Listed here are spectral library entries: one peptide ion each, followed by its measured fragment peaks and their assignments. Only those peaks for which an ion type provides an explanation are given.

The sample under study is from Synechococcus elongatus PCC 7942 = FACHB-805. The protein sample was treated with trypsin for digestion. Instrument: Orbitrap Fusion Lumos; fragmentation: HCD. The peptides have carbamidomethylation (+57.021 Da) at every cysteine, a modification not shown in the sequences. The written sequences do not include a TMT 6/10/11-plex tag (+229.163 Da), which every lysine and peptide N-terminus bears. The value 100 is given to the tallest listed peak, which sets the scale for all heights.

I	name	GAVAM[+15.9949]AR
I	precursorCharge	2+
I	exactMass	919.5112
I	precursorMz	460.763
112.087, 3 <imm(R-NH3)>
158.093, 14 <y1-NH3>
175.119, 15 <y1>
229.130, 4 <y2-NH3>
230.170, 26 <intact tag>
246.156, 4 <y2>
358.228, 4 <b2>
428.764, 100 <precursor-CH4SO^2>
429.302, 11 <a3>
457.298, 6 <b3>
528.334, 10 <b4>
611.372, 5 <b5-CH4SO>
END
Conf.: 99%

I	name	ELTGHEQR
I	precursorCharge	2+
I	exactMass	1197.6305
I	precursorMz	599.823
110.071, 87 <imm(H)>
112.087, 29 <imm(R-NH3)>
158.092, 18 <y1-NH3>
175.119, 100 <y1>
230.170, 88 <intact tag>
286.152, 17 <y2-NH3>
303.178, 86 <y2>
331.218, 21 <a1>
359.213, 46 <b1>
384.216, 26 <b5^2>
448.738, 27 <b6^2>
472.296, 19 <b2>
512.767, 17 <b7^2>
573.345, 17 <b3>
590.817, 15 <precursor-H2O^2>
591.311, 42 <precursor-NH3^2>
626.299, 17 <y5>
630.366, 48 <b4>
727.349, 26 <y6>
739.429, 22 <a5>
767.426, 35 <b5>
840.432, 33 <y7>
896.467, 32 <b6>
END
Conf.: 99%